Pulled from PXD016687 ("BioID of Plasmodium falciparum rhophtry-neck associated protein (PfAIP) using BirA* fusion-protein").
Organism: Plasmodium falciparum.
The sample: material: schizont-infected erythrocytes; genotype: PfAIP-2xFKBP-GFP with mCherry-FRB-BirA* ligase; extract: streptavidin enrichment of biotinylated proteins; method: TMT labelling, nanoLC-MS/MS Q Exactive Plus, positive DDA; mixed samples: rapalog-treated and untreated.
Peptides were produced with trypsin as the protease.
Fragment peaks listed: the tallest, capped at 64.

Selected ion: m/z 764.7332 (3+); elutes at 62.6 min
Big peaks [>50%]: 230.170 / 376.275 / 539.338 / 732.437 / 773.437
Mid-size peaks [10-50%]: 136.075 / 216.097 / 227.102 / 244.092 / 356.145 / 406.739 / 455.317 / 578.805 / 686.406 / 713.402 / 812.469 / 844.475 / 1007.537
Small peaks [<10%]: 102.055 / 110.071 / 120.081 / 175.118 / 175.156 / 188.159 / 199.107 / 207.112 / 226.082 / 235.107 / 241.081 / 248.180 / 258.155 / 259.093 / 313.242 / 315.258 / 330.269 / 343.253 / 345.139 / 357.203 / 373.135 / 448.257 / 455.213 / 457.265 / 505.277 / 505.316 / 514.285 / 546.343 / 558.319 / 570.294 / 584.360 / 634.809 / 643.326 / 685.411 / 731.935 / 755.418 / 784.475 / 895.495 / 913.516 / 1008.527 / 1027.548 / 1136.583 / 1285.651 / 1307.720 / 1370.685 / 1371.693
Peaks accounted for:
376.28 → y1+
539.34 → y2+
686.41 → y3+
773.44 → y4+
844.48 → y5+
1007.54 → y6+
1136.58 → y7+
455.32 → b2+
584.36 → b3+
713.40 → b4+
357.20 → b4++
812.47 → b5+
406.74 → b5++
913.52 → b6+
457.27 → b6++
514.29 → b7++
578.81 → b8++
1285.65 → b9+
643.33 → b9++
448.26 → b6-H2O++
505.28 → b7-H2O++
570.29 → b8-NH3++
634.81 → b9-NH3++
330.27 → a1+
685.41 → a4+
784.48 → a5+
199.11 → int(PE-CO)
207.11 → int(YA-CO)
216.10 → int(TN)
226.08 → int(NE-H2O)
227.10 → int(PE)
235.11 → int(YA)
241.08 → int(EE-H2O)
244.09 → int(NE)
259.09 → int(EE)
345.14 → int(TNE)
356.15 → int(PEE)
373.14 → int(NEE)
455.21 → int(PEEV)
102.06 → immonium E
120.08 → immonium F
136.08 → immonium Y
230.17 → intact tag
Ranked matches:
1. K[+229.1629]PEEVTNEEYASFYK[+229.1629]	95%
2. [+229.1629]-KPEEVTNEEYASFYK[+229.1629]	5%
Mods: a TMT 6/10/11-plex tag on K1 and a TMT 6/10/11-plex tag on K15; Calculated mass: 2291.1727 Da; Mass error: +2.2 ppm; Bonds covered: 13 of 14; Measured neutral mass: 2291.178 Da